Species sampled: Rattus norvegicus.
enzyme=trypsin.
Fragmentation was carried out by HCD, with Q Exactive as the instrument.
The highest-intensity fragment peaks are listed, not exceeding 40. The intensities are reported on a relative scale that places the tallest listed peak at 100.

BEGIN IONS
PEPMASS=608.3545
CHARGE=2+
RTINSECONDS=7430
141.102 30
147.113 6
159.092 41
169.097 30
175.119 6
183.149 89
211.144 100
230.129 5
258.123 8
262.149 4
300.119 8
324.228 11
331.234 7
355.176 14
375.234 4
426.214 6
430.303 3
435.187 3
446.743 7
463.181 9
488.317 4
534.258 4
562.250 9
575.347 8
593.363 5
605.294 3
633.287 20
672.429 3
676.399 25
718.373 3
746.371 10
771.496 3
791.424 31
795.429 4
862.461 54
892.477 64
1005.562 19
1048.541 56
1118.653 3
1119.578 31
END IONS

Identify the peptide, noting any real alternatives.
PIIPSDYVAIK, secure

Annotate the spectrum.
[(147.113, "y1"), (183.149, "a2"), (211.144, "b2"), (300.119, "internal PSD"), (324.228, "b3"), (331.234, "y3"), (430.303, "y4"), (446.743, "y8++"), (463.181, "internal PSDY"), (562.250, "internal PSDYV"), (593.363, "y5"), (633.287, "internal PSDYVA"), (795.429, "y7"), (892.477, "y8"), (1005.562, "y9"), (1118.653, "y10")]

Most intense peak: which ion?
The signal at m/z 211.144 corresponds to b2, namely the first 2 residues (PI), charge 1+.

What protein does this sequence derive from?
Carbamoyl-phosphate synthase [ammonia], mitochondrial (Cps1, P07756), residues 1299 to 1309.

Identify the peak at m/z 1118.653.
What appears at m/z 1118.653 is y10, namely the last 10 residues (IIPSDYVAIK), charge 1+.